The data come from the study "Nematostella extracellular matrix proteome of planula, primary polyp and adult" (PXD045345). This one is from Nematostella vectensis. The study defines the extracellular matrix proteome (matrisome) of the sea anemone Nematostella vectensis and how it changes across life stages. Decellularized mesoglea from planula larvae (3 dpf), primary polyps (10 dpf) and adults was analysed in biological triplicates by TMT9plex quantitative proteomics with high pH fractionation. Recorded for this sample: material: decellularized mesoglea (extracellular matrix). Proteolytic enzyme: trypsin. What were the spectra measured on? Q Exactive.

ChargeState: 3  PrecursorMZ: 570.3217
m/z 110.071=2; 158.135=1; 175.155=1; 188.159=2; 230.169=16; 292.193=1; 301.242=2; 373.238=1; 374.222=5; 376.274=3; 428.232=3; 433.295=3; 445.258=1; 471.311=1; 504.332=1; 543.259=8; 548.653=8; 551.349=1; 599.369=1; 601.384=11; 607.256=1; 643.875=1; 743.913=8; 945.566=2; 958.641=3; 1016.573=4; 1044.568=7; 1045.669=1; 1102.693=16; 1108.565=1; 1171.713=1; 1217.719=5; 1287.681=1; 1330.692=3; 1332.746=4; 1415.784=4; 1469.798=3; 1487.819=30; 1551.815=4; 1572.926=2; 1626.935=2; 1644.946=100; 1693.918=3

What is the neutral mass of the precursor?
By the relation M = (m/z − 1.00728) × 3, M is 1707.943 Da.

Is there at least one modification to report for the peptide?
Yes. Modification entry: a TMT 6/10/11-plex tag on the N-terminus, oxidation on M1, a TMT 6/10/11-plex tag on K6 and a TMT 6/10/11-plex tag on K10.

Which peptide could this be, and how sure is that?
{"[+229.1629]-M[+15.9949]DDGSK[+229.1629]PAGK[+229.1629]": "secure, 99%"}

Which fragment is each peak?
1102.693 = y7; 230.169 = tag ion; 601.384 = y4; 543.259 = b3-CH4SO; 1044.568 = b6-CH4SO; 1217.719 = y8; 1332.746 = y9; 428.232 = b2-CH4SO; 376.274 = y1; 958.641 = y5; 433.295 = y2; 607.256 = b3; 504.332 = y3; 1108.565 = b6; 471.311 = y5-NH3++; 1045.669 = y6

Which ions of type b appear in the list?
b3 and b6.